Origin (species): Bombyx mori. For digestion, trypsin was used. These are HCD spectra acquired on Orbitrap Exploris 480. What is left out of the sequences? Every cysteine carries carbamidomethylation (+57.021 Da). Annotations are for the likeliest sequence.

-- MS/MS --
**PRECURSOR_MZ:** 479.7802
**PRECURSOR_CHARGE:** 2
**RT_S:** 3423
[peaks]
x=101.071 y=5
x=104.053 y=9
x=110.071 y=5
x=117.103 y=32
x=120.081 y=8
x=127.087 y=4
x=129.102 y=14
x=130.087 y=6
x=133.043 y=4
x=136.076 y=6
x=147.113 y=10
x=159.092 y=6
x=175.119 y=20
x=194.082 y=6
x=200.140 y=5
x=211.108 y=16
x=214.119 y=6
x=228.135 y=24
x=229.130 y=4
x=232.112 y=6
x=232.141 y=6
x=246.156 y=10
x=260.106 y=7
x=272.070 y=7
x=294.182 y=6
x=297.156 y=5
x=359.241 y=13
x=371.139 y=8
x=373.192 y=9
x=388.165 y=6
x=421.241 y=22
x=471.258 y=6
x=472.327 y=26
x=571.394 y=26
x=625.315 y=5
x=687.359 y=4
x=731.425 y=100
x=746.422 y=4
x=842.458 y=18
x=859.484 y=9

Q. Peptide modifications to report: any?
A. Nope.

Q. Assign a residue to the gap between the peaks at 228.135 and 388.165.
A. A residue mass of 160.031, that of cysteine (C) with carbamidomethylation, matches the observed gap of 160.030.

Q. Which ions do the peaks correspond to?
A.
ion	m/z
Imm-Q	101.07
Imm-C(cam)	133.04
y1	175.12
a2	200.14
b2-NH3	211.11
b2	228.14
y2-NH3	229.13
CV-CO internal	232.11
y2	246.16
CV internal	260.11
y3	359.24
b3-NH3	371.14
CVL internal	373.19
b3	388.17
y4	472.33
y5	571.39
y6	731.43
y7-NH3	842.46
y7	859.48

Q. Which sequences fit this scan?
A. VQCVLLAR
Estimated confidence: 99%

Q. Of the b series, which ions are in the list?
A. b2 and b3.

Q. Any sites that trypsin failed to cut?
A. No site was missed.

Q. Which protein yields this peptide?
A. S-methyl-5'-thioadenosine phosphorylase (733102, Q1HQ82), residues 50 to 57.